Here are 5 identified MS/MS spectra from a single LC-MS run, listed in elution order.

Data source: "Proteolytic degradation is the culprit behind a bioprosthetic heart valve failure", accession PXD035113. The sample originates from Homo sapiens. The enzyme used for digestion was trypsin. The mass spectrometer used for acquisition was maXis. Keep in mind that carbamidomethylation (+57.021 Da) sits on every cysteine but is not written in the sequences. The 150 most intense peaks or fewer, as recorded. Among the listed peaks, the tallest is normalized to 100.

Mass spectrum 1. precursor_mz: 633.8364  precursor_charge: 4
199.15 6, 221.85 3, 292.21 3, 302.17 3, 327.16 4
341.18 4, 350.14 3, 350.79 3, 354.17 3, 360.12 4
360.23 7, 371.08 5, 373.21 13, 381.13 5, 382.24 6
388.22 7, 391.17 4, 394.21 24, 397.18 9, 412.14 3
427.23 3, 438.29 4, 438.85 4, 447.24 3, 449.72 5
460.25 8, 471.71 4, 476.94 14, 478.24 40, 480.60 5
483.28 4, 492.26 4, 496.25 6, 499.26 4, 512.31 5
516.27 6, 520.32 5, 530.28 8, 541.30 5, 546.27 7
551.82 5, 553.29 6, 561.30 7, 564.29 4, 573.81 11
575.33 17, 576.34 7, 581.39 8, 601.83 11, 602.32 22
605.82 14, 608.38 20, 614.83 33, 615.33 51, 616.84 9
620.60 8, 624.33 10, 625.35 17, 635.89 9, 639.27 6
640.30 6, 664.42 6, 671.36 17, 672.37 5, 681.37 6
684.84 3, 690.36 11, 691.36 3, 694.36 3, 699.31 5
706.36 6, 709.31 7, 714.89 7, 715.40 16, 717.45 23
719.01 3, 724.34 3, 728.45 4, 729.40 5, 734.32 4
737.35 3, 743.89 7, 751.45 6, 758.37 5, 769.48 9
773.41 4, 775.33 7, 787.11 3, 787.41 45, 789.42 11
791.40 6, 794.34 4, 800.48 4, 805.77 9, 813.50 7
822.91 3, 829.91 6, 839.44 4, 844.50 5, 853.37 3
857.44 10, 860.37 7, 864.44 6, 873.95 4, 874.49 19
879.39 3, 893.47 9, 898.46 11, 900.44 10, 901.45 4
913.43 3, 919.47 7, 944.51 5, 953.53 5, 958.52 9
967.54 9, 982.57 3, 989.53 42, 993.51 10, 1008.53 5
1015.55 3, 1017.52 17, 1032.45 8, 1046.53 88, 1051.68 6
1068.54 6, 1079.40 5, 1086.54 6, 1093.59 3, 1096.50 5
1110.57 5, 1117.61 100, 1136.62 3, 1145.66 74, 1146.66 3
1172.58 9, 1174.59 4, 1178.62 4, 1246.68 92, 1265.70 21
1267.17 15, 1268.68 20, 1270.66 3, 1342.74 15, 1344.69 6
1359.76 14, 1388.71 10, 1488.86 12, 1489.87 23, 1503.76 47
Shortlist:
1) VVRVPGHEDGVTISGLEPDHKYK - probable
Assignments:
y4 575.33
y5 690.36
y6 787.41
y6++ 394.21
y9 1086.54
y12++ 694.36
y13++ 743.89
y15++ 829.91
b2 199.15
b6 608.38
b8 874.49
b9 989.53
b10 1046.53
b13 1359.76
b15 1503.76
y7-H2O++ 449.72
y9-H2O 1068.54
y11-H2O 1268.68
b11-H2O++ 564.29
b12-H2O++ 614.83
b12-NH3++ 615.33
b13-H2O++ 671.36
b14-H2O++ 714.89
internal TIS 302.17
internal PDHK 478.24
y4 M+1 576.34
y5 M+1 691.36

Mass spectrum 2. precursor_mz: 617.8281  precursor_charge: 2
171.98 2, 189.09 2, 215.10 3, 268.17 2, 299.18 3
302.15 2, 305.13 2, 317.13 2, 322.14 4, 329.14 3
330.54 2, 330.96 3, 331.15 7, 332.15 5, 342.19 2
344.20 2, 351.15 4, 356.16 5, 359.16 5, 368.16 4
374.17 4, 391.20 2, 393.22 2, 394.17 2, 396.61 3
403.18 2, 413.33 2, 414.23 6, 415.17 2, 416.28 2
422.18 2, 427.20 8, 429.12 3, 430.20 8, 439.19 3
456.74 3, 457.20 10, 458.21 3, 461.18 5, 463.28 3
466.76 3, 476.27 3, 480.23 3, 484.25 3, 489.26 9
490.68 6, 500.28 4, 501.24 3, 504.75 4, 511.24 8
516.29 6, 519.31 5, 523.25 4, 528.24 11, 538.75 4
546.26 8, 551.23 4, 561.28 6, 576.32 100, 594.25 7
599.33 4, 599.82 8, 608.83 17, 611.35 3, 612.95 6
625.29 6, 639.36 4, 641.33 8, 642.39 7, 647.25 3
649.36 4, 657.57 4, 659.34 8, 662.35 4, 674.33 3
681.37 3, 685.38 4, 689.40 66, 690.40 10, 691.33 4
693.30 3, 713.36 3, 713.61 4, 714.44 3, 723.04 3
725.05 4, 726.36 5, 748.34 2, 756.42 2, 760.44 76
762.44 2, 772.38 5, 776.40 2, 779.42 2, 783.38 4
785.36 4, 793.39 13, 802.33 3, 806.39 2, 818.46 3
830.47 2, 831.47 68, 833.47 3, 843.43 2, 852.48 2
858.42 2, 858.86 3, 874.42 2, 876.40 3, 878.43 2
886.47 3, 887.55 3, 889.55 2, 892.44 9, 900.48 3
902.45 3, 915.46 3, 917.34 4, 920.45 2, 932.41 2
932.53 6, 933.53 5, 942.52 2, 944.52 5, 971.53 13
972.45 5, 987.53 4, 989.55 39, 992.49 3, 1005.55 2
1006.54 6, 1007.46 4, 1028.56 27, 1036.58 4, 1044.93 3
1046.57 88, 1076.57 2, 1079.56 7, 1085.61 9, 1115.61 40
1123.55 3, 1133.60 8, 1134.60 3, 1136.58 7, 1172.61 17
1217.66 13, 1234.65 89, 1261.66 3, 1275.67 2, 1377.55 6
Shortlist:
1) TSKNDVCAVLK - probable
Assignments:
y6 689.40
y9 1046.57
y10 1133.60
b2 189.09
b5 546.26
b7++ 403.18
b8 876.40
y9-H2O 1028.56
b3-H2O 299.18
b5-H2O 528.24
b7-H2O++ 394.17
precursor-H2O++ 608.83
precursor 1234.65
internal NDV 329.14
y6 M+1 690.40
y10 M+1 1134.60

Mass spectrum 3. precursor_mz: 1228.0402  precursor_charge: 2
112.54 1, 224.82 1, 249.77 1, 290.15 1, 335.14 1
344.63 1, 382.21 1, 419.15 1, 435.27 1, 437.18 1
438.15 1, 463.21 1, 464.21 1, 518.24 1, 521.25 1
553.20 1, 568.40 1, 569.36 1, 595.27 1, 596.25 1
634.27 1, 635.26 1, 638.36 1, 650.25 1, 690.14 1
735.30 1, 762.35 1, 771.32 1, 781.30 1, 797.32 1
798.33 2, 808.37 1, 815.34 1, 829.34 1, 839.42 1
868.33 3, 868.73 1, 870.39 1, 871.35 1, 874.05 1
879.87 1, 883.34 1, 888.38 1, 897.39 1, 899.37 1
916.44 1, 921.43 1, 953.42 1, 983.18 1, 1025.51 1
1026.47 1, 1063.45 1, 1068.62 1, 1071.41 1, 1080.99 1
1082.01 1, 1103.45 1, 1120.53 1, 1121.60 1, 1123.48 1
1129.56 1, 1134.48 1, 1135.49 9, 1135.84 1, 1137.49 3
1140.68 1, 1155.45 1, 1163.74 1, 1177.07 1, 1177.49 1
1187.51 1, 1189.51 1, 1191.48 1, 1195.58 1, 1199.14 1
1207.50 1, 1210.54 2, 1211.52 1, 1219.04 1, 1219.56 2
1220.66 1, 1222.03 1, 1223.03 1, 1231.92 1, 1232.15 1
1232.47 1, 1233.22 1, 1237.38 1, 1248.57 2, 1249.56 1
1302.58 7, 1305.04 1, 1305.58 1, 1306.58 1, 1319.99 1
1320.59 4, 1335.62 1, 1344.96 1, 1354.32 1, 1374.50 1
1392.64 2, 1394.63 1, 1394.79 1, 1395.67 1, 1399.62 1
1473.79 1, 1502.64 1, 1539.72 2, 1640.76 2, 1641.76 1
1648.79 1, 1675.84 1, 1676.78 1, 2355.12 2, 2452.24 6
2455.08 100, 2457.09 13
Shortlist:
1) MYSVNGYTFGSLPGLSMCAEDR - probable
Assignments:
y2 290.15
y5 650.25
y6 781.30
y7 868.33
y10 1135.49
y11 1248.57
y12 1335.62
y13 1392.64
y14 1539.72
y15 1640.76
y20++ 1080.99
b5 595.27
b7 815.34
b9 1063.45
b11 1207.50
b12 1320.59
b4-H2O 463.21
b6-H2O 634.27
b6-NH3 635.26
b7-H2O 797.32
b7-NH3 798.33
b8-NH3 899.37
b10-NH3 1103.45
b11-H2O 1189.51
b12-H2O 1302.58
b13-H2O 1399.62
precursor-H2O++ 1219.04
precursor 2455.08
internal NGY 335.14
internal YSVN 464.21
y15 M+1 1641.76

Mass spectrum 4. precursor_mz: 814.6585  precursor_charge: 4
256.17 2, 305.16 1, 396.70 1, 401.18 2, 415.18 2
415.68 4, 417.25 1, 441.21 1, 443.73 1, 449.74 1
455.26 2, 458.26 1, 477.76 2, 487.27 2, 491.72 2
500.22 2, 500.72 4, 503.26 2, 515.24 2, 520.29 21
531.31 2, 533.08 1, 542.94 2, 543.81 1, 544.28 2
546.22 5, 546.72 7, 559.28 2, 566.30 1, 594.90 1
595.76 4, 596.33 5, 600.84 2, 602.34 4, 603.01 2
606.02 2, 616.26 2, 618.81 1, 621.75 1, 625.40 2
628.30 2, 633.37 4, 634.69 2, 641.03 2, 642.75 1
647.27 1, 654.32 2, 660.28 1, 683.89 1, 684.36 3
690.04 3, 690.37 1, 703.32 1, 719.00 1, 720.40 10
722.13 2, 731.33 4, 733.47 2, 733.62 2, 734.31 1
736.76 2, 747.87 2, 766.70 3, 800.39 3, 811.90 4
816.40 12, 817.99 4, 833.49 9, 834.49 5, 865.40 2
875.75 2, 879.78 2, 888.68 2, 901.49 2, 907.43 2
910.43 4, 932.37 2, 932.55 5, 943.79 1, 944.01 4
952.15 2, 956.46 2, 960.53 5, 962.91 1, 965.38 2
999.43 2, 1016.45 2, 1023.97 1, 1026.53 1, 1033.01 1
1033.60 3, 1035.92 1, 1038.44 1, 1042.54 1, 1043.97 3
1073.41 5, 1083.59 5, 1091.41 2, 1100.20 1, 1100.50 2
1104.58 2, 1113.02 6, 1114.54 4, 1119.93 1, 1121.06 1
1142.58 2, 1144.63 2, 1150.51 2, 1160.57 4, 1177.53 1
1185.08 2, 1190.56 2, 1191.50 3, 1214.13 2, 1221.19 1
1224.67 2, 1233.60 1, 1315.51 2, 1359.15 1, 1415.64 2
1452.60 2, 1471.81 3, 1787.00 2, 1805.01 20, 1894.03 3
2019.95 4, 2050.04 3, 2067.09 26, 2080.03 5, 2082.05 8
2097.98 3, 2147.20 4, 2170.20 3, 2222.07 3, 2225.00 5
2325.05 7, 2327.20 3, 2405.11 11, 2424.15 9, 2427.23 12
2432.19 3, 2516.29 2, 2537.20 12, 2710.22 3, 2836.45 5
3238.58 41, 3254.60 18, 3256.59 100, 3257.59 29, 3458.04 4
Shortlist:
1) SCRPNDVTCVFDPVHTISHTVISLPTFR - probable
Assignments:
y4 520.29
y5 633.37
y6 720.40
y7 833.49
y7++ 417.25
y8 932.55
y9 1033.60
y13 1471.81
y16 1805.01
y16+++ 602.34
y17++ 960.53
y18 2067.09
y19++ 1083.59
y21 2427.23
y21++ 1214.13
b7++ 415.18
y2-NH3 305.16
y4-NH3 503.26
y8-NH3++ 458.26
y16-H2O 1787.00
y18-NH3 2050.04
b9-NH3 1073.41
b11-NH3++ 660.28
b21-H2O 2405.11
y7 M+1 834.49

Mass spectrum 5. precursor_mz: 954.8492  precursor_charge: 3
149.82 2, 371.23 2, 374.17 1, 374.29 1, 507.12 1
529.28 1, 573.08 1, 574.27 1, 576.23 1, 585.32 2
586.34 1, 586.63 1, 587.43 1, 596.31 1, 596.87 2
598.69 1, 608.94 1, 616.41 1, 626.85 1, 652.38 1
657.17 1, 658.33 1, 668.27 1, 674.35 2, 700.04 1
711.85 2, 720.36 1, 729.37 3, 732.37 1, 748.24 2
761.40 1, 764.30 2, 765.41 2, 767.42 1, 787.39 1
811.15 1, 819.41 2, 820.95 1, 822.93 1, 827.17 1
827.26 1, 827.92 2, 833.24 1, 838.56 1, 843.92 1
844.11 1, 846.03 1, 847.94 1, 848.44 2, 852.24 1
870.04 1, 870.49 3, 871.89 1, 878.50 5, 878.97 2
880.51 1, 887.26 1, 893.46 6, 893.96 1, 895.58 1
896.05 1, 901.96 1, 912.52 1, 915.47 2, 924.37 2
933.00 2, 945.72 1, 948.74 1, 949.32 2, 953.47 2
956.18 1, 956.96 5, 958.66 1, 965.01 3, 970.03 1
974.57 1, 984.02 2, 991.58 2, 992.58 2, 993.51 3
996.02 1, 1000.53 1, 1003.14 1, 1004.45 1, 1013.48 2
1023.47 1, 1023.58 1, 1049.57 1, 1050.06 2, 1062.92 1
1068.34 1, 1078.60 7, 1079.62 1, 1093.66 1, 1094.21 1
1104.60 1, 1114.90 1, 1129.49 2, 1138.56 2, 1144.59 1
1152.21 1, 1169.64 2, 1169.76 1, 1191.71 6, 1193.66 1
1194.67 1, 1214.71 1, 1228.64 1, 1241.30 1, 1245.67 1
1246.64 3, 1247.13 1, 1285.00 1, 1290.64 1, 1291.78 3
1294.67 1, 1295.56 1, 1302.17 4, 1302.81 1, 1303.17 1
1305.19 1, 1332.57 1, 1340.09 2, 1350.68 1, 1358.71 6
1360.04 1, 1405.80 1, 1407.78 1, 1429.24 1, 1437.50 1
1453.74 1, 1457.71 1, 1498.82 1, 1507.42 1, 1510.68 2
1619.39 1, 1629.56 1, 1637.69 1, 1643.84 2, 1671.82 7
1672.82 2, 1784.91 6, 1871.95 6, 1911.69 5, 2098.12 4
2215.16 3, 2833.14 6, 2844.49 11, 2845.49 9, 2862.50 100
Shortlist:
1) EKIEKELEAVCQDVLSLLDNYLIK - probable
Assignments:
y6 765.41
y7 878.50
y8 991.58
y9 1078.60
y10 1191.71
y12 1405.80
y13++ 767.42
y21++ 1246.64
b3 371.23
b7 870.49
b10 1169.64
b10++ 585.32
b12 1457.71
b12++ 729.37
b14 1671.82
b15 1784.91
b16 1871.95
b18 2098.12
b18++ 1049.57
b22++ 1302.17
b23++ 1358.71
y8-NH3 974.57
y22-NH3++ 1294.67
b12-H2O++ 720.36
b14-NH3++ 827.92
b17-H2O++ 984.02
precursor 2862.50
y8 M+1 992.58
y9 M+1 1079.62
b14 M+1 1672.82